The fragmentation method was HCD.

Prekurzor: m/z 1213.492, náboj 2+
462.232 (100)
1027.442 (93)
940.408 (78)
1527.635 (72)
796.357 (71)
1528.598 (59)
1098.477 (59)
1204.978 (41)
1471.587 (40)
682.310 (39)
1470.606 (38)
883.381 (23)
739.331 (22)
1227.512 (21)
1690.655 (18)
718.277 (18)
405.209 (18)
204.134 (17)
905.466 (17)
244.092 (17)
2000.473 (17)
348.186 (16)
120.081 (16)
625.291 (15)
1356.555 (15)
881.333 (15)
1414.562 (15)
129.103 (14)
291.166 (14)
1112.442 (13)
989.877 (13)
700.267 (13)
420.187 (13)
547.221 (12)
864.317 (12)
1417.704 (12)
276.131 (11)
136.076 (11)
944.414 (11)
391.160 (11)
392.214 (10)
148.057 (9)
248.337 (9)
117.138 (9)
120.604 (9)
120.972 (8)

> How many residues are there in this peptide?
A total of 29 residues.

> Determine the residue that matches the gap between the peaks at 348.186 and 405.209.
That is a gap of 57.023, so it matches glycine (G) (residue mass 57.021).

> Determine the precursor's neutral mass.
2424.969 Da. Working: subtract the proton mass 1.00728 from the m/z, then multiply by 2.

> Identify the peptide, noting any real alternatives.
GFGGESGGSYGGGEEASGSGGGYGGGSGK, 99%

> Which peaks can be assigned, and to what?
120.08 -> Imm-F, 129.10 -> y1-18, 136.08 -> Imm-Y, 204.13 -> y2, 244.09 -> int GGE, 291.17 -> y3, 348.19 -> y4, 391.16 -> int FGGE, 405.21 -> y5, 462.23 -> y6, 625.29 -> y7, 682.31 -> y8, 718.28 -> b9-18, 739.33 -> y9, 796.36 -> y10, 881.33 -> b10-18, 883.38 -> y11, 940.41 -> y12, 1027.44 -> y13, 1098.48 -> y14, 1204.98 -> prec-17^2, 1227.51 -> y15, 1356.56 -> y16, 1470.61 -> y18, 1527.64 -> y19

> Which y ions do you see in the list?
y2, y3, y4, y5, y6, y7, y8, y9, y10, y11, y12, y13, y14, y15, y16, y18 and y19.

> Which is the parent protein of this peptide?
Keratin, type I cytoskeletal 9 (KRT9, P35527), residues 591 to 619.

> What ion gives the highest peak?
mz=462.232; ion=y6; description=the last 6 residues (GGGSGK), charge 1+